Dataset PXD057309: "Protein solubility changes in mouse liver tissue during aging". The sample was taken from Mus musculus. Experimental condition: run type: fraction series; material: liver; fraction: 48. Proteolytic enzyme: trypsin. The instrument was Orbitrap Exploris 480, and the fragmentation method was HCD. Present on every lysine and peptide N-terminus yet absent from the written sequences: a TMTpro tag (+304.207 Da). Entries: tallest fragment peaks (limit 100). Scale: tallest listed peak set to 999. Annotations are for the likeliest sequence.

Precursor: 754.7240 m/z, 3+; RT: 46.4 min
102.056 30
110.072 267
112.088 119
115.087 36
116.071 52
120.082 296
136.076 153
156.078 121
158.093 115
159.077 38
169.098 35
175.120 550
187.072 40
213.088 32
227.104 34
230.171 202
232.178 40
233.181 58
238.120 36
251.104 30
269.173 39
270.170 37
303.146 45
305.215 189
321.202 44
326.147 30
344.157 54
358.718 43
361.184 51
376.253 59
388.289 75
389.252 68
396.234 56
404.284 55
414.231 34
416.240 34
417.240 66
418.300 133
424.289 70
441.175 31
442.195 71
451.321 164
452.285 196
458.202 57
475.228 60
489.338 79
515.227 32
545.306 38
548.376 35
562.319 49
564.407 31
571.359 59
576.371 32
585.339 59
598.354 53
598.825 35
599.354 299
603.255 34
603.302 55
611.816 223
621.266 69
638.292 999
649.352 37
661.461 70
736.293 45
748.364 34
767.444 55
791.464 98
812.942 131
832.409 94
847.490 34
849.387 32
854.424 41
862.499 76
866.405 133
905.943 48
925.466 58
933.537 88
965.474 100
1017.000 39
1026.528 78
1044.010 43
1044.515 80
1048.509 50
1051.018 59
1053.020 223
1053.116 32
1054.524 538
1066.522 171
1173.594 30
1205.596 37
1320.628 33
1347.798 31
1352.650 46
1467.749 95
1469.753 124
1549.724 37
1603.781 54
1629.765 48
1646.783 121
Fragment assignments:
y1 +R 175.120
y3 +GE 361.184
y4 +N 475.228
y4^2+ 238.120
y5 +Y 638.292
y7 +ID 866.405
y8 +V 965.474
y9 +T 1066.522
y10^2+ +R 611.816
y13^2+ +SAD 748.364
y15^2+ +PA 832.409
y16^2+ +F 905.943
b1 +F 452.285
b2 +F 599.354
b4 +PA 767.444
b8^2+ 598.825
b9^2+ +T 649.352
b12^2+ +VID 812.942
y1-17 158.093
y3-17 344.157
y4-17 458.202
y5-17 621.266
y6-17 736.293
y9-18 1048.509
y10-17 1205.596
y10-17^2+ 603.302
y11-17 1320.628
y14-17 1549.724
y15-17 1646.783
a1 424.289
a2 571.359
AS internal 159.077
PA internal 169.098
AD internal 187.072
PASAD internal 442.195
immonium E 102.056
immonium R-17 112.088
immonium F 120.082
immonium Y 136.076
tag ion 305.215
Top candidate: FFPASADRTVIDYNGER
Match confidence: firm
Next best: nothing close
PTMs: only the fixed ones | Calculated mass: 2261.1401 Da | Precursor error: +4.4 ppm | Share of listed intensity explained: 54% | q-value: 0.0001 | Taxon: Mus musculus